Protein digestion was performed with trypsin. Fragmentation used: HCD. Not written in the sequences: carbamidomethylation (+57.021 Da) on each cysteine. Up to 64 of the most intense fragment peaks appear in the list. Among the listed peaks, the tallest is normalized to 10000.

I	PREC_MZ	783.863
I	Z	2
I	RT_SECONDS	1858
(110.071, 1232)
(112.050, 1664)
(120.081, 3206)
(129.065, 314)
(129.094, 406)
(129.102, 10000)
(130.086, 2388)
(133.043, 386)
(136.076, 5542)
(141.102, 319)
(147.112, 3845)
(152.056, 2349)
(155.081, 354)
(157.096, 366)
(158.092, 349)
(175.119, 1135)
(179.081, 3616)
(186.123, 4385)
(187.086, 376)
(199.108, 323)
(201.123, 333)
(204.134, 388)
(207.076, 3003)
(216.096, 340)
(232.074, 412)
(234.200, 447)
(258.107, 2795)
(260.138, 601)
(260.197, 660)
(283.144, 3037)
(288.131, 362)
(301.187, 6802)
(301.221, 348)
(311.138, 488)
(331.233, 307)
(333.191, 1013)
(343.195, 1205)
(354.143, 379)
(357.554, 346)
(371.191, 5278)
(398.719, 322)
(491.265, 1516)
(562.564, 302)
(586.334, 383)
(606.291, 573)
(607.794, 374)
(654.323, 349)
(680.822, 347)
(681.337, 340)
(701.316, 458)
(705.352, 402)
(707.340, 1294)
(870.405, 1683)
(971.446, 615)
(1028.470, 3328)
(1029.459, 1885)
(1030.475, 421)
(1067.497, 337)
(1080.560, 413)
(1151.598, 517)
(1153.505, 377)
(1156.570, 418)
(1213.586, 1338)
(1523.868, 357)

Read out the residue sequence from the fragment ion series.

Neutral mass 1565.711 Da (precursor m/z 783.863, 2+).

The y ions, taken from the C-terminus, build up from water plus a proton (19.018):
y1 147.112: +128.094 = K
y2 260.197: +113.085 = L/I
y3 331.233: +71.036 = A
y4 491.265: +160.032 = C(+57.02)
y5 606.291: +115.026 = D
y6 707.340: +101.049 = T
y7 870.405: +163.065 = Y
y8 971.446: +101.041 = T
y9 1028.470: +57.024 = G
y10 1156.570: +128.100 = K
y11 1213.586: +57.016 = G
Spacing between the final y ion and MH+: 353.13 = an unread stretch

Reading the b ions from the N-terminus, with a proton (1.007) as the start:
b1 207.076: +206.069 = Y with the terminal +43.01
b2 354.143: +147.067 = F

The matching sequence is (+43.01)-YFGKGTYTDCAIK, which has a calculated mass of 1565.718 Da. Caveat: nothing in these steps tells L from I.

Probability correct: 0.99
What each peak is: 147.112 (y(1)), 260.197 (y(2)), 331.233 (y(3)), 491.265 (y(4)), 606.291 (y(5)), 707.340 (y(6)), 870.405 (y(7)), 971.446 (y(8)), 1028.470 (y(9)), 1156.570 (y(10)), 1213.586 (y(11)), 680.822 (y(12)^2+), 207.076 (b(1)), 354.143 (b(2)), 129.102 (y(1)-18), 130.086 (y(1)-17), 179.081 (a(1)), 333.191 (int. FGK), 120.081 (imm. F), 133.043 (imm. C(cam)), 136.076 (imm. Y)